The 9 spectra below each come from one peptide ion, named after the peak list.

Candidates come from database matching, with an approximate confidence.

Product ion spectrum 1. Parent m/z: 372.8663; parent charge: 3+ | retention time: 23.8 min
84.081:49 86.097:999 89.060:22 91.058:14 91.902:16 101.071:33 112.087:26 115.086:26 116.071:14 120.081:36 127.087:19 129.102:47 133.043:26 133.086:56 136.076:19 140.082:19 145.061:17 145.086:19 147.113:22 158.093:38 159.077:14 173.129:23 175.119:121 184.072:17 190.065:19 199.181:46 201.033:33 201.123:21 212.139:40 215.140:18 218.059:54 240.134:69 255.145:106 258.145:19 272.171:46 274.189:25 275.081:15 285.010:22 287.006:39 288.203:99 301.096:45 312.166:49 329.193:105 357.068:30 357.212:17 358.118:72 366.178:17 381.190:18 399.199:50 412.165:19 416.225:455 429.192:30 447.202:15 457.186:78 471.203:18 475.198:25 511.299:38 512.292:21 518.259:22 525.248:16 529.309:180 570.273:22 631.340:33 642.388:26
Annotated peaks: 175.12 -> y1+, 272.17 -> y2+, 329.19 -> y3+, 416.23 -> y4+, 529.31 -> y5+, 642.39 -> y6+, 218.06 -> b2+, 275.08 -> b3+, 475.20 -> b5+, 158.09 -> y1-NH3+, 255.15 -> y2-NH3+, 312.17 -> y3-NH3+, 399.20 -> y4-NH3+, 511.30 -> y5-H2O+, 358.12 -> b4-H2O+, 457.19 -> b5-H2O+, 570.27 -> b6-H2O+, 190.07 -> a2+, 447.20 -> a5+, 145.06 -> internal SG, 159.08 -> internal GT, 173.13 -> internal TV-CO, 201.12 -> internal TV, 240.13 -> internal GTV-H2O, 258.15 -> internal GTV, 86.10 -> imm. L/I, 112.09 -> imm. R-NH3, 133.04 -> imm. C(cam)
Best hit: GC[Carbamidomethyl]GTVLLSGPR
Confidence: 0.99

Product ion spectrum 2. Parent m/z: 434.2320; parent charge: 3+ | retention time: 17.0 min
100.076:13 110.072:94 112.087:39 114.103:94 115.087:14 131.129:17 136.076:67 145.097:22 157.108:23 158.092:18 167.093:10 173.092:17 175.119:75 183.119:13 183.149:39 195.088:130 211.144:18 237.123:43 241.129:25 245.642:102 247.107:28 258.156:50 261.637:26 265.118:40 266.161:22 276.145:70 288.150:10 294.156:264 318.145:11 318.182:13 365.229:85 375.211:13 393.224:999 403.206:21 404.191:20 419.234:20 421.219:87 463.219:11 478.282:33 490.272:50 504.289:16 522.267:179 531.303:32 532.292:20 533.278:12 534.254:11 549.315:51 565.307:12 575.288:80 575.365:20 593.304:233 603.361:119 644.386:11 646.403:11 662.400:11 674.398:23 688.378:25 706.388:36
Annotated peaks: 175.12 -> y1+, 575.29 -> y4+, 688.38 -> y5+, 393.22 -> y6++, 288.15 -> b2+, 157.11 -> y1-H2O+, 158.09 -> y1-NH3+, 112.09 -> imm. R-NH3
Best hit: RMVEPLEDRR
Confidence: 0.95

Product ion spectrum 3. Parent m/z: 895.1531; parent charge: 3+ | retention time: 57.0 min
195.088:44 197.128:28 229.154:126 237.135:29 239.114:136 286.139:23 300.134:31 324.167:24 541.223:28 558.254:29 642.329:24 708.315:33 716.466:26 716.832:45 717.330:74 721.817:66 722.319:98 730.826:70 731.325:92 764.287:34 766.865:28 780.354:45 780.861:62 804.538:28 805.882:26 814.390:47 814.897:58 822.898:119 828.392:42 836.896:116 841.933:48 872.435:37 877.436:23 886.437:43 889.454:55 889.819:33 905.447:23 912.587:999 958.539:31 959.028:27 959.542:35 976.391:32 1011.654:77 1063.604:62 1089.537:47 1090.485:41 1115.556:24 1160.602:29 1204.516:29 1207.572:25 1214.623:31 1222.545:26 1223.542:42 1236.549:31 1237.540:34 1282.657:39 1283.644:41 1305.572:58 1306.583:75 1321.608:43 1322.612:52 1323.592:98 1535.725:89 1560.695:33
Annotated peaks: 716.47 -> y6+, 912.59 -> y8+, 1011.65 -> y9+, 958.54 -> y17++, 1063.60 -> y19++, 286.14 -> b3+, 558.25 -> b6+, 905.45 -> b9+, 1160.60 -> b12+, 1535.73 -> b15+, 836.90 -> b16++, 886.44 -> b17++, 541.22 -> b6-NH3+, 197.13 -> internal VP, 237.14 -> internal HV
Best hit: DGLGNTPLHLAAC[Carbamidomethyl]TNHVPVITTLLR
Confidence: 0.90

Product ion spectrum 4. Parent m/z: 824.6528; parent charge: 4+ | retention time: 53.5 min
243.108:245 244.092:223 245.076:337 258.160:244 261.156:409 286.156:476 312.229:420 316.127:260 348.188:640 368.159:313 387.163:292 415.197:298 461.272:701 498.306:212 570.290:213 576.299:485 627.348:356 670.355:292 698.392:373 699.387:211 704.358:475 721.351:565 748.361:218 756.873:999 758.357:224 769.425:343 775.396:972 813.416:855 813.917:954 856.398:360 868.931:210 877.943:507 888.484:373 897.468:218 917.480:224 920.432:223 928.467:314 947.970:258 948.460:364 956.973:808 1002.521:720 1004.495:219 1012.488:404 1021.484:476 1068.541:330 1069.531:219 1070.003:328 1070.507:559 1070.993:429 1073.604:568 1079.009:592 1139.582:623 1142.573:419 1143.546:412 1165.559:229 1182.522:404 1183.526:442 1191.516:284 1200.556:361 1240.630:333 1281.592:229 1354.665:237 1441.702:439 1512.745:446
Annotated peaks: 261.16 -> y2+, 348.19 -> y3+, 461.27 -> y4+, 576.30 -> y5+, 704.36 -> y6+, 775.40 -> y7+, 888.48 -> y8+, 1002.52 -> y9+, 570.29 -> y10++, 1240.63 -> y11+, 1354.67 -> y12+, 1441.70 -> y13+, 721.35 -> y13++, 1512.75 -> y14+, 756.87 -> y14++, 813.42 -> y15++, 877.94 -> y16++, 928.47 -> y17++, 956.97 -> y18++, 1021.48 -> y19++, 1079.01 -> y20++, 312.23 -> b3+, 498.31 -> b4+, 627.35 -> b5+, 698.39 -> b6+, 769.43 -> b7+, 1068.54 -> b10+, 1139.58 -> b11+, 758.36 -> y7-NH3+, 748.36 -> y14-NH3++, 868.93 -> y16-H2O++, 947.97 -> y18-H2O++, 948.46 -> y18-NH3++, 1012.49 -> y19-H2O++, 1070.00 -> y20-H2O++, 1070.51 -> y20-NH3++, 243.11 -> internal QN, 244.09 -> internal QD, 245.08 -> internal DE, 258.16 -> internal VW-CO, 286.16 -> internal VW, 316.13 -> internal WE, 387.16 -> internal WEA, 415.20 -> internal VWE, 813.92 -> y15++ 13C
Best hit: LVVWEAAQNGADEGTELASNTHNIAQDLSNK
Confidence: 0.99

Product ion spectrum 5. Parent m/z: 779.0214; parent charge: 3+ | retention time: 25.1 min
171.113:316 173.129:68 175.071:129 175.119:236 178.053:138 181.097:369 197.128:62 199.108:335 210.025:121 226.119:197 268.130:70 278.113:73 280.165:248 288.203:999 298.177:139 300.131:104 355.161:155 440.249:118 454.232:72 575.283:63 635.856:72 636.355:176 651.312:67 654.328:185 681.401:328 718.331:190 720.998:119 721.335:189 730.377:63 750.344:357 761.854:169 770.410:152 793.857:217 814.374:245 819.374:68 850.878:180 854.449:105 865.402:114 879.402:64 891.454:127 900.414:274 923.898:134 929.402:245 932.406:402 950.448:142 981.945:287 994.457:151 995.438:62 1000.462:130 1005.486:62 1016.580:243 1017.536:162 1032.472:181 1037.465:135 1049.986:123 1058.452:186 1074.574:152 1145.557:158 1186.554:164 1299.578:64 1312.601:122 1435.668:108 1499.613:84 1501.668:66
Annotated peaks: 175.12 -> y1+, 288.20 -> y2+, 651.31 -> y5+, 814.37 -> y6+, 929.40 -> y7+, 1058.45 -> y8+, 1186.55 -> y9+, 750.34 -> y12++, 793.86 -> y13++, 850.88 -> y14++, 932.41 -> y15++, 981.95 -> y16++, 1032.47 -> y17++, 721.00 -> y18+++, 175.07 -> b2+, 865.40 -> y7-CH4SO+, 1435.67 -> y12-CH4SO+, 761.85 -> y13-CH4SO++, 900.41 -> y15-CH4SO++, 923.90 -> y15-NH3++, 1000.46 -> y17-CH4SO++, 355.16 -> b4-H2O+, 454.23 -> b5-H2O+, 280.17 -> internal PTV-H2O, 298.18 -> internal PTV, 575.28 -> internal PTVYN, 721.34 -> y18+++ 13C
Best hit: SSPTVYNSPTDKEDYM[Oxidation]TDLR
Confidence: 0.99

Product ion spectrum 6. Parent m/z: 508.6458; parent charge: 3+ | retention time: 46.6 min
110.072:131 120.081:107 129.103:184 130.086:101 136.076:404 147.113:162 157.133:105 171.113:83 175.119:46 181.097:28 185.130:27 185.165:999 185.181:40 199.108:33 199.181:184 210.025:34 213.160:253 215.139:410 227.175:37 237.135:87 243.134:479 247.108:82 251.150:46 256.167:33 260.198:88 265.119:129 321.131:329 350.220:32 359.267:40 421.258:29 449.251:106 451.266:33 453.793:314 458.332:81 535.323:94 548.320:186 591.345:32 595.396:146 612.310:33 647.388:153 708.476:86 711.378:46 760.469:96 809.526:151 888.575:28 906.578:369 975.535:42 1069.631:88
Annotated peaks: 147.11 -> y1+, 260.20 -> y2+, 359.27 -> y3+, 458.33 -> y4+, 595.40 -> y5+, 708.48 -> y6+, 809.53 -> y7+, 906.58 -> y8+, 453.79 -> y8++, 1069.63 -> y9+, 535.32 -> y9++, 213.16 -> b2+, 129.10 -> y1-H2O+, 130.09 -> y1-NH3+, 888.58 -> y8-H2O+, 647.39 -> y11-H2O++, 185.17 -> a2+, 171.11 -> internal PT-CO, 181.10 -> internal PT-H2O, 199.11 -> internal PT, 199.18 -> internal II-CO, 215.14 -> internal TL, 227.18 -> internal II, 237.14 -> internal HV, 243.13 -> internal IE, 251.15 -> internal LH, 350.22 -> internal LHV, 449.25 -> internal PTLH, 451.27 -> internal TLHV, 548.32 -> internal PTLHV, 110.07 -> imm. H, 136.08 -> imm. Y
Best hit: VIIEYPTLHVVLK
Confidence: 0.99

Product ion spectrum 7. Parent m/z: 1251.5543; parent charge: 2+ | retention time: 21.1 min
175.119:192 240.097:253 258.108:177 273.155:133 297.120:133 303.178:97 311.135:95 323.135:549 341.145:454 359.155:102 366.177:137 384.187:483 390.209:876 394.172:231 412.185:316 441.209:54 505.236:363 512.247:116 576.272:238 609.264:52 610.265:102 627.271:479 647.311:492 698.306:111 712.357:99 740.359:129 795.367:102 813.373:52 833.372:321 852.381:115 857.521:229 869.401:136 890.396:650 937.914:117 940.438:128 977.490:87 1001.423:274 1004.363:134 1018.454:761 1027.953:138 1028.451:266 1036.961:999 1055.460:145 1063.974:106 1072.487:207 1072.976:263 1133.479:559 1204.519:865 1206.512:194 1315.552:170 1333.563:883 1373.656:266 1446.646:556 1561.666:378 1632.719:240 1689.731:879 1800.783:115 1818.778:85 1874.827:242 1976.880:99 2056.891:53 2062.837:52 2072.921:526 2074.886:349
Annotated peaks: 175.12 -> y1+, 303.18 -> y2+, 390.21 -> y3+, 505.24 -> y4+, 576.27 -> y5+, 647.31 -> y6+, 833.37 -> y8+, 890.40 -> y9+, 1018.45 -> y10+, 1133.48 -> y11+, 1204.52 -> y12+, 1333.56 -> y13+, 1446.65 -> y14+, 1561.67 -> y15+, 1632.72 -> y16+, 1689.73 -> y17+, 1874.83 -> y19+, 937.91 -> y19++, 2072.92 -> y21+, 1036.96 -> y21++, 1072.49 -> y22++, 258.11 -> b2+, 359.16 -> b3+, 813.37 -> b8+, 1001.42 -> y10-NH3+, 1315.55 -> y13-H2O+, 1800.78 -> y18-NH3+, 1027.95 -> y21-H2O++, 1028.45 -> y21-NH3++, 1063.97 -> y22-NH3++, 240.10 -> b2-H2O+, 341.15 -> b3-H2O+, 412.19 -> b4-H2O+, 795.37 -> b8-H2O+, 852.38 -> b9-H2O+, 384.19 -> internal PTGQ, 441.21 -> internal PTGQG, 512.25 -> internal PTGQGA
Best hit: EQTAPTGQGADIEADQGGEAADSQR
Confidence: 0.99

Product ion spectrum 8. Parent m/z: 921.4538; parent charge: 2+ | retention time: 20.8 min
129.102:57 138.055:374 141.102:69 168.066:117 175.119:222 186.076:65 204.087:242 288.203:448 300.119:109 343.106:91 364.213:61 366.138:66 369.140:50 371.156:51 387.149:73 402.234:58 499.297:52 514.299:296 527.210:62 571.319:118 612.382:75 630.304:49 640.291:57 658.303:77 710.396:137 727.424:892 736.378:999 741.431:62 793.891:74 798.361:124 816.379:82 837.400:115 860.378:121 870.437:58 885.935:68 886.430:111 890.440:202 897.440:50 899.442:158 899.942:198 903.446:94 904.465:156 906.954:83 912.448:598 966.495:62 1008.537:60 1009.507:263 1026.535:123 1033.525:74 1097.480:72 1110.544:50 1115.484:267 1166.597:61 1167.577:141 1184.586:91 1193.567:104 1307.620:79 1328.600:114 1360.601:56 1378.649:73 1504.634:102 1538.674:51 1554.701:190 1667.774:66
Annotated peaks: 175.12 -> y1+, 288.20 -> y2+, 514.30 -> y4+, 727.42 -> y6+, 1026.54 -> y9+, 736.38 -> y14++, 793.89 -> y15++, 837.40 -> y16++, 885.94 -> y17++, 371.16 -> b4+, 658.30 -> b7+, 816.38 -> b9+, 1115.48 -> b12+, 1328.60 -> b14+, 1554.70 -> b16+, 1667.77 -> b17+, 710.40 -> y6-NH3+, 1009.51 -> y9-NH3+, 1110.54 -> y10-NH3+, 1166.60 -> y11-H2O+, 1167.58 -> y11-NH3+, 527.21 -> b6-H2O+, 640.29 -> b7-H2O+, 798.36 -> b9-H2O+, 1097.48 -> b12-H2O+, 141.10 -> a2+, 630.30 -> a7+, 912.45 -> precursor-H2O++, 300.12 -> internal PSD, 387.15 -> internal PSDS, 886.43 -> y17++ 13C
Best hit: APSDSSLGTPSDGRPELR
Confidence: 0.99

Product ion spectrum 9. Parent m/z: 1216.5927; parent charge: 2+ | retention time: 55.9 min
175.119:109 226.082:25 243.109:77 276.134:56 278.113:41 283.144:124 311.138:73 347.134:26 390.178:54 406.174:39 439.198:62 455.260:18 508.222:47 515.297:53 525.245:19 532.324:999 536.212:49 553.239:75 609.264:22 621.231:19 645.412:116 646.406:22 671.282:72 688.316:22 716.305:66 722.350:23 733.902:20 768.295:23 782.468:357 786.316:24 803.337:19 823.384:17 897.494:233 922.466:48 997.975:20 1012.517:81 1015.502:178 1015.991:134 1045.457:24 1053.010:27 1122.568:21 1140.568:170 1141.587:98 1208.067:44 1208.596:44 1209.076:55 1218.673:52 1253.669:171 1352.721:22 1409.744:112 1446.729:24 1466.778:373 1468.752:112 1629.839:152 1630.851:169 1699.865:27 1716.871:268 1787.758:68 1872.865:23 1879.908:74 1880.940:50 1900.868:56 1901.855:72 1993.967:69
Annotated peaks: 175.12 -> y1+, 532.32 -> y4+, 645.41 -> y5+, 782.47 -> y6+, 897.49 -> y7+, 1012.52 -> y8+, 1140.57 -> y9+, 1253.67 -> y10+, 1352.72 -> y11+, 1409.74 -> y12+, 1466.78 -> y13+, 733.90 -> y13++, 1629.84 -> y14+, 1716.87 -> y15+, 1879.91 -> y16+, 1993.97 -> y17+, 311.14 -> b2+, 439.20 -> b3+, 553.24 -> b4+, 716.31 -> b5+, 803.34 -> b6+, 1787.76 -> b15+, 1900.87 -> b16+, 515.30 -> y4-NH3+, 1122.57 -> y9-H2O+, 1699.87 -> y15-NH3+, 1053.01 -> y18-NH3++, 536.21 -> b4-NH3+, 786.32 -> b6-NH3+, 283.14 -> a2+, 525.25 -> a4+, 1872.87 -> a16+, 1208.07 -> precursor-NH3++, 243.11 -> internal QN, 276.13 -> internal FQ, 278.11 -> internal NY, 390.18 -> internal FQN, 406.17 -> internal QNY, 1630.85 -> y14+ 13C
Best hit: YFQNYSYGGVIQDDHIPFLR
Confidence: 0.99

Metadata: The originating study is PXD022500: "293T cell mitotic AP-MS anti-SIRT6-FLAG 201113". Organism(s): Homo sapiens. The study asks how SIRT6 and the anaphase-promoting complex (APC/C) regulate each other during mitosis. HEK293T cells stably expressing FLAG-tagged SIRT6 or an empty vector were arrested in mitosis with paclitaxel, and anti-FLAG immunoprecipitates were analysed by affinity purification mass spectrometry to find SIRT6 interaction partners. Sample conditions: strain: HEK293T; material: cells; treatment: paclitaxel (mitotic arrest); time: mitosis; medium: DMEM with 10% fetal bovine serum; extract: anti-FLAG immunoprecipitation, in-gel digest. Digestion of the proteins employed trypsin. Instrument used: Q Exactive HF. Fragmentation used: HCD.